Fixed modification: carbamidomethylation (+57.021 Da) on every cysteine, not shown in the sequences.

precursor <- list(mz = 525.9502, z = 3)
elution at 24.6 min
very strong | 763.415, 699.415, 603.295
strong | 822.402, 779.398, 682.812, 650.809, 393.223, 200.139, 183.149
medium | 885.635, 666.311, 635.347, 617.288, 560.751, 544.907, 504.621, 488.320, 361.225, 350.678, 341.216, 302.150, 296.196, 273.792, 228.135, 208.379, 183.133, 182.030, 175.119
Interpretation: LREGM[Oxidation]PIGAM[Oxidation]VTLR (0.90)
PTMs: oxidation on M5 and oxidation on M10
Cleavages seen: 5 of 13
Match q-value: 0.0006
Measured neutral mass: 1574.829 Da
Stretches of unproven order: L1-M5, G8-M10, V11-L13
Fragment matches:
763.415 → y7
603.295 → b5
699.415 → y7-CH4SO
350.678 → b6²⁺
302.150 → b5²⁺
175.119 → y1
488.320 → y4
504.621 → parent-CH4SO³⁺

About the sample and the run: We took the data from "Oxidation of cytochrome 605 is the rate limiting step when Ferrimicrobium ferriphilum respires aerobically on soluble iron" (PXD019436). The biological material was derived from Ferrimicrobium acidiphilum DSM 19497. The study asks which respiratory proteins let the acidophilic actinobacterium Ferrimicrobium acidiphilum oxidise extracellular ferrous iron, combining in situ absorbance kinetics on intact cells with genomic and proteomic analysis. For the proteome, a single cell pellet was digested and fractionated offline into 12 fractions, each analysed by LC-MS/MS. Conditions of this sample: strain: DSM 19497; material: cells. The protease here was trypsin. Fragment spectra were generated by HCD and measured on Orbitrap Fusion.